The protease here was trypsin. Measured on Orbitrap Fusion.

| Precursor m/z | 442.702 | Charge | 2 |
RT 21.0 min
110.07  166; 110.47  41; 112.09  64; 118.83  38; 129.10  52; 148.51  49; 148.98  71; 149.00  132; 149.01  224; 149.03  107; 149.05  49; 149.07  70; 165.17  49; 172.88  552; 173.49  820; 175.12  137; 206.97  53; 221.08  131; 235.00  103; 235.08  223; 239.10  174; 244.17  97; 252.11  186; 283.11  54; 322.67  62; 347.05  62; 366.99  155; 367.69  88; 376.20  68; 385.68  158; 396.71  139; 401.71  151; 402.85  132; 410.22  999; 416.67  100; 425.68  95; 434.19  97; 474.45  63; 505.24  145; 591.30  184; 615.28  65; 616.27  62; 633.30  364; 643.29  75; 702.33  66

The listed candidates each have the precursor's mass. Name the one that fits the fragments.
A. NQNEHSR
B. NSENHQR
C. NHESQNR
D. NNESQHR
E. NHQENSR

E, NHQENSR. b and y ions with a match: 2 for A, 2 for B, 4 for C, 2 for D and 6 for E.

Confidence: 0.99
Fragment assignments: 175.12 [y1], 376.20 [y3], 505.24 [y4], 633.30 [y5], 385.68 [y6++], 252.11 [b2], 616.27 [y5-NH3], 235.08 [b2-NH3], 434.19 [parent-NH3++], 110.07 [H immonium], 112.09 [R-NH3 immonium]